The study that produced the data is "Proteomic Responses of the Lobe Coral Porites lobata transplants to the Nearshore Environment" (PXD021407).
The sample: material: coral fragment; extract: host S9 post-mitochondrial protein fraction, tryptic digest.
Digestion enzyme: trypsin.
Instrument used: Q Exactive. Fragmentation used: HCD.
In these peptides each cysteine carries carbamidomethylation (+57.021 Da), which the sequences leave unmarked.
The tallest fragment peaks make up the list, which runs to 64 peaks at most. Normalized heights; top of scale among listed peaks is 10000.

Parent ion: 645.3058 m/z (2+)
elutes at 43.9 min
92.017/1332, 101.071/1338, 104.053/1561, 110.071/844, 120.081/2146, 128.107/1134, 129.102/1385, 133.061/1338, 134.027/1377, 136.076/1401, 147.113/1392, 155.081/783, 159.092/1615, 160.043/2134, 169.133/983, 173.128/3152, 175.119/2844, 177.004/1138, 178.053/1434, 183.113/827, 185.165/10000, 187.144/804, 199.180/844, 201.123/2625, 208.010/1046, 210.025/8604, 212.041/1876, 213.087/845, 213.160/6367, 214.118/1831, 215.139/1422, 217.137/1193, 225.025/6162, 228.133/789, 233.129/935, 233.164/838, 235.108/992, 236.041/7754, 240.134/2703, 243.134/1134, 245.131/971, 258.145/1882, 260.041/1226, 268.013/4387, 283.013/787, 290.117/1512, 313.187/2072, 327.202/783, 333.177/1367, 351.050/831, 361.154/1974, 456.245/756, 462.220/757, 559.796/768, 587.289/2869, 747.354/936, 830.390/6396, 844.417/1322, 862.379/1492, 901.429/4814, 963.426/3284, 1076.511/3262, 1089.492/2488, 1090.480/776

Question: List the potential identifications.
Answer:
#1 VTGMAWGPNSNR	99%

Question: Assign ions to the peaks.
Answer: 104.053 is Imm-M, 159.092 is Imm-W, 173.128 is a2, 175.119 is y1, 183.113 is b2-H2O, 201.123 is b2, 240.134 is b3-H2O, 258.145 is b3, 290.117 is internal-TGM, 361.154 is internal-TGMA, 587.289 is y5, 830.390 is y7, 901.429 is y8, 1089.492 is y10

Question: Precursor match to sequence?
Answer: Taking 645.3064 as the calculated m/z, the error equals -0.9 ppm.

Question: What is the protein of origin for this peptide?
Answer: Actin-related protein 2/3 complex subunit (PLOB_00043418, A0ABN8PHK3), residues 58 to 69.

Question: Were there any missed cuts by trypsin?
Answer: No.

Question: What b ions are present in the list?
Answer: b2 and b3.